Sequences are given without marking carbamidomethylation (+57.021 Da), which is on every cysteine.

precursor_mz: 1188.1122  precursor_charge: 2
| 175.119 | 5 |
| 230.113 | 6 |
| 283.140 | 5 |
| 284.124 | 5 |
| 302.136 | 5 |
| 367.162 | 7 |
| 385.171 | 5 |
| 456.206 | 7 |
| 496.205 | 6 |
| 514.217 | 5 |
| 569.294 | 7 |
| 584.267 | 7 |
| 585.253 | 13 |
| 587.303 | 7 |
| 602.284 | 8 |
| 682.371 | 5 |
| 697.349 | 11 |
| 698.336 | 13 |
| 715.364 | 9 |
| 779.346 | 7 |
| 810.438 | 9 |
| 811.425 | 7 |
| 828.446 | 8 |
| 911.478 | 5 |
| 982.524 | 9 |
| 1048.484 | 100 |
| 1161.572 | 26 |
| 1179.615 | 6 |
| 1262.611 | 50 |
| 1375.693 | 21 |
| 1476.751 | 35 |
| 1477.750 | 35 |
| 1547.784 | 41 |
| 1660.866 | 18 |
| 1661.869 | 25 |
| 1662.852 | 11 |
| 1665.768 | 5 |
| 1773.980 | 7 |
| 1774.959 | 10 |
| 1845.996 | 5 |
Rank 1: QTATEALLATLTLPTAGCTQSAR
Assignment confidence: 99%
Modified residues: only the fixed ones; Calculated monoisotopic mass: 2374.2162 Da; Intensity explained: 86%; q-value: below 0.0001; Protein: FeS assembly protein SufD (SPO2017, Q5LRV6); Residues: 8-30
Peak labels:
| 175.119 | 5 | y1+
| 230.113 | 6 | b2+
| 283.140 | 5 | b3-H2O+
| 284.124 | 5 | b3-NH3+
| 302.136 | 5 | int ATE
| 367.162 | 7 | unknown
| 385.171 | 5 | b4-NH3+
| 456.206 | 7 | unknown
| 496.205 | 6 | unknown
| 514.217 | 5 | b5-NH3+
| 569.294 | 7 | unknown
| 584.267 | 7 | b6-H2O+
| 585.253 | 13 | b6-NH3+
| 587.303 | 7 | unknown
| 602.284 | 8 | b6+
| 682.371 | 5 | unknown
| 697.349 | 11 | b7-H2O+
| 698.336 | 13 | b7-NH3+
| 715.364 | 9 | b7+
| 779.346 | 7 | y7+
| 810.438 | 9 | b8-H2O+
| 811.425 | 7 | b8-NH3+
| 828.446 | 8 | b8+
| 911.478 | 5 | unknown
| 982.524 | 9 | b10-H2O+
| 1048.484 | 100 | y10+
| 1161.572 | 26 | y11+
| 1179.615 | 6 | parent-NH3++
| 1262.611 | 50 | y12+
| 1375.693 | 21 | y13+
| 1476.751 | 35 | y14+
| 1477.750 | 35 | y14+ 13C
| 1547.784 | 41 | y15+
| 1660.866 | 18 | y16+
| 1661.869 | 25 | y16+ 13C
| 1662.852 | 11 | unknown
| 1665.768 | 5 | unknown
| 1773.980 | 7 | unknown
| 1774.959 | 10 | unknown
| 1845.996 | 5 | unknown

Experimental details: The study covers Alteromonas macleodii and Ruegeria pomeroyi DSS-3. Sample details: strain: DSS-3; material: cells; medium: acetate. Proteins were subjected to digestion with trypsin. The measurements were made on Orbitrap Fusion.